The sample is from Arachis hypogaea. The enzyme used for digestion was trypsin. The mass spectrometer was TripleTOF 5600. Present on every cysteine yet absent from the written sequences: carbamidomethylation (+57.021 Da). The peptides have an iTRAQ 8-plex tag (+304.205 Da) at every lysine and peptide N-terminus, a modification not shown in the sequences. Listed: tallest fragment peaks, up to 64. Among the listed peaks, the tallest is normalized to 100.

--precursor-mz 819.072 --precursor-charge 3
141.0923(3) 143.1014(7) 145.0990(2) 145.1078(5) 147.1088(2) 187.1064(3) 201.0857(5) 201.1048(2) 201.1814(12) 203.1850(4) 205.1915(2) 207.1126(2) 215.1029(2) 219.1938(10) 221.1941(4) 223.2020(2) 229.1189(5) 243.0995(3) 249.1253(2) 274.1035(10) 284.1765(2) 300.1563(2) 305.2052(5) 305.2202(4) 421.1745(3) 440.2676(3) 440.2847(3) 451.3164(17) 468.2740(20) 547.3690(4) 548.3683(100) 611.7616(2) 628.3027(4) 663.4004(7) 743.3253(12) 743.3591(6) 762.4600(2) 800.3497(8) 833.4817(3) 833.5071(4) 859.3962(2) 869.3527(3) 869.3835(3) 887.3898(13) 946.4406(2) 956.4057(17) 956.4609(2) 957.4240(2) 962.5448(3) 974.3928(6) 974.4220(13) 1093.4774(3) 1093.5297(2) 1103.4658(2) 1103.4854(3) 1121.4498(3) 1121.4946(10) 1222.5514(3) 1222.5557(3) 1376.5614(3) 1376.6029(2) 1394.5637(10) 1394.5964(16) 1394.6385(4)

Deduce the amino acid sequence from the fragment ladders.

The precursor has m/z 819.072 and charge 3+, which gives a neutral mass of 2454.194 Da.

Series: y; read from: C-terminus; start: water plus a proton (19.018):
y1 451.3164: +432.2986 = K(+304.21)
y2 548.3683: +97.0519 = P
y3 663.4004: +115.0321 = D
y4 762.4600: +99.0596 = V
y5 833.5071: +71.0471 = A
y6 962.5448: +129.0377 = E
What remains between the final y ion and the whole peptide (MH+)? 1492.66 = an unread stretch

b ions: N-terminus first, starting mass one proton (1.007):
b1 468.2740: +467.2667 = Y with the terminal +304.21
b2 628.3027: +160.0287 = C(+57.02)
b3 743.3253: +115.0226 = D
b4 800.3497: +57.0244 = G
b5 887.3898: +87.0401 = S
b6 974.4220: +87.0322 = S
b7 1121.4946: +147.0726 = F
b8 1222.5514: +101.0568 = T
b10 1394.5964: +172.0450 = a gap that could be D + G

b 1394.5964 plus y 962.5448 differs from the neutral mass plus two protons by 99.07 = V

These steps get as far as YCDGSSFT<gap 172.0450>VEAVDPK, leaving the gaps open.

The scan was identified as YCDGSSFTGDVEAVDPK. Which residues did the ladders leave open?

172.0450 = GD (calculated 172.048)
The whole peptide comes to 2454.183 Da, against 2454.194 measured.

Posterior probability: 99%
Marked peaks: internal DV-CO 187.1064; internal EA 201.0857; internal DV 215.1029; internal VE 229.1189; internal FT 249.1253; internal TGD 274.1035; internal VEA 300.1563; internal FTGD 421.1745; a1 440.2847; y1 451.3164; b1 468.2740; y2 548.3683; b2 628.3027; y3 663.4004; b3 743.3253; y4 762.4600; b4 800.3497; y5 833.5071; a5 859.3962; b5-H2O 869.3835; b5 887.3898; b6-H2O 956.4057; y6 962.5448; b6 974.4220; b7-H2O 1103.4854; b7 1121.4946; b8 1222.5514; b10-H2O 1376.5614; b10 1394.5964